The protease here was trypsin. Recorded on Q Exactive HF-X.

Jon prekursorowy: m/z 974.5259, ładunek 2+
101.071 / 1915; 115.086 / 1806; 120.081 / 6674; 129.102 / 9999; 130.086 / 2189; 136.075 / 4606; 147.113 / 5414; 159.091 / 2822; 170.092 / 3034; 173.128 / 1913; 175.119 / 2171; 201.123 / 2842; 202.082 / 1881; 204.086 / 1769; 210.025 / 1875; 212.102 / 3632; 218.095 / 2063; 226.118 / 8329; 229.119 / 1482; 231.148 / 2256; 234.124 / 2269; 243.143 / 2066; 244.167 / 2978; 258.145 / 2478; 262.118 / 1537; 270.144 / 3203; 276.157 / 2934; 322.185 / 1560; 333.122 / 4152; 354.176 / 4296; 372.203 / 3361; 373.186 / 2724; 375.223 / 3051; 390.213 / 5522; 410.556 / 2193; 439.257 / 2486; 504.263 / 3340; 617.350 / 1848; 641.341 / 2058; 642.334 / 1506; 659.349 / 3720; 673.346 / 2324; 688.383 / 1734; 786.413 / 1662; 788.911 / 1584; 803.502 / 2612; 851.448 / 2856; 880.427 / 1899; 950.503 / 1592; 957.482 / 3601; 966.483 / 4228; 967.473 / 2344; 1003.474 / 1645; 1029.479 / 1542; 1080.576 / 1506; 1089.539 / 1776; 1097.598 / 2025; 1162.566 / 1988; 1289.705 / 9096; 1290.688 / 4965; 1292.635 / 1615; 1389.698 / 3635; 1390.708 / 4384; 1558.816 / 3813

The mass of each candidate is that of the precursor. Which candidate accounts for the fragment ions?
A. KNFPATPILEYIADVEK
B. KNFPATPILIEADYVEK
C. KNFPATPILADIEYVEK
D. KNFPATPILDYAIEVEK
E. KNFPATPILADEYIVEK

Answer: D, KNFPATPILDYAIEVEK.

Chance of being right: 99%
Ions assigned: 120.081 = imm(F), 129.102 = y1-H2O, 130.086 = y1-NH3, 136.075 = imm(Y), 147.113 = y1, 201.123 = LD-CO internal, 226.118 = b2-NH3, 229.119 = LD internal, 234.124 = NF-CO internal, 243.143 = b2, 258.145 = y2-H2O, 262.118 = NF internal, 270.144 = PAT internal, 276.157 = y2, 372.203 = b3-H2O, 373.186 = b3-NH3, 375.223 = y3, 390.213 = b3, 439.257 = PILD internal, 504.263 = y4, 617.350 = y5, 641.341 = b6-H2O, 642.334 = b6-NH3, 659.349 = b6, 688.383 = y6, 851.448 = y7, 966.483 = y8, 1080.576 = b10-NH3, 1097.598 = b10, 1289.705 = y11, 1558.816 = y14